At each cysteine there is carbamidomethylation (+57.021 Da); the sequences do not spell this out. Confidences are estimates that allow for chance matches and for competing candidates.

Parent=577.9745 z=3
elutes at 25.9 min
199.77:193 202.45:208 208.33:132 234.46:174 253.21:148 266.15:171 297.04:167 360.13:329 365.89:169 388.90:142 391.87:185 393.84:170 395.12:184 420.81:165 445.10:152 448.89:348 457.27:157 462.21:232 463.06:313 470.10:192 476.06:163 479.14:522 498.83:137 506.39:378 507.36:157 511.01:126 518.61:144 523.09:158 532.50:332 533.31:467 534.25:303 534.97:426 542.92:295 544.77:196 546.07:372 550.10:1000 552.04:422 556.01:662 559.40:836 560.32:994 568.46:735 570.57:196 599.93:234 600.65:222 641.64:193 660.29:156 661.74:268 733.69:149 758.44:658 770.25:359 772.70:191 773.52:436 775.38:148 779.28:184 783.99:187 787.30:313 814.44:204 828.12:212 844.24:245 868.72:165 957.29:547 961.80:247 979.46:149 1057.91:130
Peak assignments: b9 at 957.29, b9^2 at 479.14, y5 at 533.31, b7 at 773.52, b8 at 844.24, b11^2 at 600.65, b15^2 at 779.28, b4 or y4 at 476.06, b6 at 660.29, y8^2 at 445.10, y7 at 775.38
Ranking:
1. M[+15.9949]EKAALLALQNGSDVR | very strong, 99%
Modified residues: oxidation on M1 | Monoisotopic mass: 1730.8985 Da | Precursor error: +1.8 ppm | Matched intensity: 17% | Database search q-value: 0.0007 | Order not fixed by the main ion series: M1-L6, Q10-N11, G12-V15

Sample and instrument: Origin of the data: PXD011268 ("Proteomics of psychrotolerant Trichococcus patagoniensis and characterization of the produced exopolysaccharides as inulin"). The sample derives from Trichococcus patagoniensis. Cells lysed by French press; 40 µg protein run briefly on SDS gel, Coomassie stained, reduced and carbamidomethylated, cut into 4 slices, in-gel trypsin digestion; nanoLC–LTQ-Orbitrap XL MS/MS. Sample details: strain: DSM 18806T; material: cells; treatment: growth at 0 °C; extract: French press lysate, in-gel tryptic digest; fraction: gel slice b. Peptides were generated by digestion with trypsin. Frag. method: CID. Fragment tolerance: 0.5 m/z.